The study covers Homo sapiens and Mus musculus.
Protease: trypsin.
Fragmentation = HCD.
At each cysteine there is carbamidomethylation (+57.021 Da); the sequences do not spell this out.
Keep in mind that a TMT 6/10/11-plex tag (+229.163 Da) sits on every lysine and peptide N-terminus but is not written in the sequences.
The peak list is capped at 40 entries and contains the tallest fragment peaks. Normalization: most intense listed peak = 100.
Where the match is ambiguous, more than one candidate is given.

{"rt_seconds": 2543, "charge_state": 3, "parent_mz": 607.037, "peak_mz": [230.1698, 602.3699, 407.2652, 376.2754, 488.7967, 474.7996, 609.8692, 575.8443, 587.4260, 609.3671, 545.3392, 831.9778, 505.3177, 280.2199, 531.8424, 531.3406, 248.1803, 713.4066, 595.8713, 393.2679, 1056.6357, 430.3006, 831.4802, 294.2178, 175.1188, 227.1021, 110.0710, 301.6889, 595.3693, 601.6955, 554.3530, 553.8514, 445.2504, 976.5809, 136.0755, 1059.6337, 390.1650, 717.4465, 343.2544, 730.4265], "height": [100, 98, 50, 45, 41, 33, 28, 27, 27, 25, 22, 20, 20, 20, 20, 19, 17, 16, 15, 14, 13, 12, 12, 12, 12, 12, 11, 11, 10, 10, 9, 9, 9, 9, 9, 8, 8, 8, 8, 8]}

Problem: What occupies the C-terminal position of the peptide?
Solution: K (lysine).

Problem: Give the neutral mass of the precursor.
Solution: Evaluating 3 × (m/z − 1.00728) gives 1818.089 Da.

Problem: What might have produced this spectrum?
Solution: KPEYLQPEK
Est. probability: 99%

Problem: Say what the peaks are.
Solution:
* 136.0755 = Y immonium
* 227.1021 = PE internal
* 230.1698 = cleaved tag
* 294.2178 = b1^2+
* 301.6889 = y3^2+
* 376.2754 = y1
* 390.1650 = PEY internal
* 407.2652 = b3^2+
* 488.7967 = b4^2+
* 505.3177 = y2
* 545.3392 = b5^2+
* 587.4260 = b1
* 602.3699 = y3
* 609.3671 = b6^2+
* 609.8692 = b6^2+ M+1
* 713.4066 = y4-17
* 730.4265 = y4
* 976.5809 = b4

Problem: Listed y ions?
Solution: y1, y2, y3 and y4.

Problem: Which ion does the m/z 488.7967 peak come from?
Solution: You are looking at b4^2+ at m/z 488.7967, which corresponds to the first 4 residues (KPEY), charge 2+.